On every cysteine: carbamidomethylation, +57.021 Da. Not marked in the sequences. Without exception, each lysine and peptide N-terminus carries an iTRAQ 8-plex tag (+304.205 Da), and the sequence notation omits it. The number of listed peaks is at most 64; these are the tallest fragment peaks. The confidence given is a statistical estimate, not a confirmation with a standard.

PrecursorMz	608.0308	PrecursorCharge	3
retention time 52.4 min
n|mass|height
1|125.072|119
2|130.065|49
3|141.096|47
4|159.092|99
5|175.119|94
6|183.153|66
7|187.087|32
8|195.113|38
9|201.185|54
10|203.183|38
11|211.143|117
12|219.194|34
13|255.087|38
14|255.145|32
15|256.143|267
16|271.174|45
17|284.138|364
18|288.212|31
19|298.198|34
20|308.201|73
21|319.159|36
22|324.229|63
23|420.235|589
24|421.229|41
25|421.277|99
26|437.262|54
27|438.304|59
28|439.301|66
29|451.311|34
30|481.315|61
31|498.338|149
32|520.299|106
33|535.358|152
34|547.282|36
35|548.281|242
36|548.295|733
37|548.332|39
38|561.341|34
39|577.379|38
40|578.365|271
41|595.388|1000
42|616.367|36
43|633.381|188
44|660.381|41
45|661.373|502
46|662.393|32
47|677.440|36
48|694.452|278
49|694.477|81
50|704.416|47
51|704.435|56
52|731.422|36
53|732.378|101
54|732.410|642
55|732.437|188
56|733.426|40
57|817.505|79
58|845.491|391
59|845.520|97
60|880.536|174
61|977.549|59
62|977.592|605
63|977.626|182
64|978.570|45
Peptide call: DQLALPWVPPLLR (secure, 99%)
Modified residues: only the fixed ones
Molecular formula: C80[13C]7H140N21[15N]O20
Monoisotopic mass: 1821.0819 Da
Matched intensity: 74%
Protein match: Coiled-coil domain-containing protein 22 (Ccdc22, Q9JIG7)
Location: 136-148
Taxon: Mus musculus
Neutral mass: 1821.071 Da
Residues whose order the peaks leave open: P10-L12
Identified fragments: 159.092 [imm W], 175.119 [y1], 195.113 [int(PP)], 211.143 [int(LP)], 256.143 [int(PW-28)], 271.174 [y2-17], 284.138 [int(PW)], 298.198 [y5(2+)], 420.235 [b1], 421.277 [int(PPLL)], 481.315 [y4-17], 498.338 [y4], 520.299 [a2], 548.295 [b2], 578.365 [y5-17], 595.388 [y5], 633.381 [a3], 661.373 [b3], 677.440 [y6-17], 694.452 [y6], 704.416 [a4], 732.410 [b4], 817.505 [a5], 845.491 [b5], 880.536 [y7], 977.592 [y8]

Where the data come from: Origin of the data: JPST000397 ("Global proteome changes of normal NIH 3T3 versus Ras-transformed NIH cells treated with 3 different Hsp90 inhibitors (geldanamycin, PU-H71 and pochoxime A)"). Sample: Mus musculus. Sample conditions: material: cultured fibroblast cells; time: 24 h treatment; medium: DMEM with 10% fetal bovine serum; mixed in run: normal NIH-3T3 and Ras-transformed NIH-3T3 cells treated with vehicle (DMSO), geldanamycin, PU-H71 or pochoxime A. Proteolysis: trypsin. Spectra from TripleTOF 5600.